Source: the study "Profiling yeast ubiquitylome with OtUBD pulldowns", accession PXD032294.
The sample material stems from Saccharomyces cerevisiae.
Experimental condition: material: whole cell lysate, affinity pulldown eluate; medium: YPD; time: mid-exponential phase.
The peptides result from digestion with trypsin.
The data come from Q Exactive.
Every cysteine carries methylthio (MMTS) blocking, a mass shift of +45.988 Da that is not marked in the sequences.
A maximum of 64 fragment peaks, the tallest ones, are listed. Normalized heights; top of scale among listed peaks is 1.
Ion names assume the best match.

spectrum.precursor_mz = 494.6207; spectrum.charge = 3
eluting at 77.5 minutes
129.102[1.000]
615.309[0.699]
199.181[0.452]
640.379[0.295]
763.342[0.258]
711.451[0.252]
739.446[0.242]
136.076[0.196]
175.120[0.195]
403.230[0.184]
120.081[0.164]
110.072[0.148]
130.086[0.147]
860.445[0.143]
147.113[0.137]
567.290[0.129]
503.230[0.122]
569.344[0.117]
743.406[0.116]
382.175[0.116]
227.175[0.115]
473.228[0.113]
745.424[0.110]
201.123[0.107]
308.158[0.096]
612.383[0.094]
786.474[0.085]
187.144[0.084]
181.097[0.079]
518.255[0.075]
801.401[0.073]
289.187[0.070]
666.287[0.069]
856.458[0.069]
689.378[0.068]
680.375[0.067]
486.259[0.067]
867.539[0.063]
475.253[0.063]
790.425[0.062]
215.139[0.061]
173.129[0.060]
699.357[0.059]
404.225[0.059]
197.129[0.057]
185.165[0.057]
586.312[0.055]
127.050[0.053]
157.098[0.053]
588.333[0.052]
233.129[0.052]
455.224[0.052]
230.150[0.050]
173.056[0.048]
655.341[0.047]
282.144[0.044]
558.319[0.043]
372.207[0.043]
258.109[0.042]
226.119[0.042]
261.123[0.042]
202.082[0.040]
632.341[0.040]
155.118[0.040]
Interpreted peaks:
175.120  y1
403.230  y3
518.255  y4
615.309  y5
308.158  y5^2
743.406  y6
372.207  y6^2
569.344  b5
640.379  b6
739.446  b7
867.539  b8
612.383  a6
711.451  a7
Rank 1: RDILAAVKPDVER
Confidence in the match: 99%
Close rivals: none
Modifications: none
Formula: C64H112N20O20
Theoretical neutral mass: 1480.8362 Da
Mass error: +2.8 ppm